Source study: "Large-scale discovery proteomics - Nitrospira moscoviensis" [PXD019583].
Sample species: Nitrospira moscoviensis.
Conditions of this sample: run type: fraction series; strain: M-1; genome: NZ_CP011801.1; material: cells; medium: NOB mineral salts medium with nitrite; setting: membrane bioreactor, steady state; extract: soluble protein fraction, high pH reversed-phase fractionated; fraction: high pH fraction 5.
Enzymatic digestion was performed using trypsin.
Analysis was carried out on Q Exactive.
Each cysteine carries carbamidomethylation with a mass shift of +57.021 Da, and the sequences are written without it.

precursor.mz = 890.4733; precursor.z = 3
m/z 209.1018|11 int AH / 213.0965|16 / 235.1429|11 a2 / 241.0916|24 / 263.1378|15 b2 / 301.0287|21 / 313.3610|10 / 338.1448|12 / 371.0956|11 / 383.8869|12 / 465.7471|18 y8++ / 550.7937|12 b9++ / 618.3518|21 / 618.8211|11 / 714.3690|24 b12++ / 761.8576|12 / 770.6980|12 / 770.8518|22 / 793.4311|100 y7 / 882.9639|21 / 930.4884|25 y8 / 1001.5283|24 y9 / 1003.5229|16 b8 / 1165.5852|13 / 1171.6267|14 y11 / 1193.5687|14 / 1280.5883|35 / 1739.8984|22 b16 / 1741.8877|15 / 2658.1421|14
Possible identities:
1) YVLVDREQPVLDAAVAHPELAAHR (good)
Elemental formula: C119H189N35O35 | Cleavages seen: 8 of 23 | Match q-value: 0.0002 | Taxon: Nitrospira moscoviensis